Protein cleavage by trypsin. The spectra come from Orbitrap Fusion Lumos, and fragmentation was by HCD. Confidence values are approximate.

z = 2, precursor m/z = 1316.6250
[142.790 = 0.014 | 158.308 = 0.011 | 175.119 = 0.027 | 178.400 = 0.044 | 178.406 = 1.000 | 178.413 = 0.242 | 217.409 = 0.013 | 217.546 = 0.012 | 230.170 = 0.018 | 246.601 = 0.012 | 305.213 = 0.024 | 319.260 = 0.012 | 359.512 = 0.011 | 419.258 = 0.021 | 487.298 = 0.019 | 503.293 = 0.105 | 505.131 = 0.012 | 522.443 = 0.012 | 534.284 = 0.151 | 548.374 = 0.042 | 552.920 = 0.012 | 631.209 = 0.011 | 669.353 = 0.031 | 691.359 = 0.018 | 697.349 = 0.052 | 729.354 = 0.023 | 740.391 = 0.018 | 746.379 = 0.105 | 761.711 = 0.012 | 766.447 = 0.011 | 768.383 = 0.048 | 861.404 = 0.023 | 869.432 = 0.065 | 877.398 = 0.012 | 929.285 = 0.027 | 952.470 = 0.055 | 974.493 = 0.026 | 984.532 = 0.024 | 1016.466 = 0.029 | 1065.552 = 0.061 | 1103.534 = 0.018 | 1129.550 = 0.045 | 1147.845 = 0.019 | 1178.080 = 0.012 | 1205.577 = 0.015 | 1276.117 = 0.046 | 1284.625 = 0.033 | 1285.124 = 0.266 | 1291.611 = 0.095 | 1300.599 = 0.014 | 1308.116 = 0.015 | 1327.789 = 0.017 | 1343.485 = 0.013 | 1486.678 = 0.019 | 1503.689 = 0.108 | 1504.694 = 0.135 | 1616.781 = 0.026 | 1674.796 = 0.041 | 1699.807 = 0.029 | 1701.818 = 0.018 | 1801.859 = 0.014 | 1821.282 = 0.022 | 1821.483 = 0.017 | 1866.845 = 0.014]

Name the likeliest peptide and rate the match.
  (tmtpro)-NDYATM(ox)LPDSTEIDQDTINR (prob. 99%)

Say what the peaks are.
175.119 y1, 305.213 whole tag, 419.258 b1, 503.293 y4, 534.284 b2, 669.353 a3, 697.349 b3, 729.354 y6-NH3, 740.391 a4, 746.379 y6, 768.383 b4, 861.404 y7, 869.432 b5, 952.470 b6-CH4SO, 974.493 y8, 1016.466 b6, 1065.552 b7-CH4SO, 1103.534 y9, 1129.550 b7, 1284.625 precursor-CH4SO++, 1291.611 y11, 1308.116 precursor-NH3++, 1503.689 y13, 1504.694 y13 13C, 1616.781 y14, 1699.807 y15-CH4SO

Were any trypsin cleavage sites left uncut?
The peptide contains none.

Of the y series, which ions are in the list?
y1, y4, y6, y7, y8, y9, y11, y13 and y14.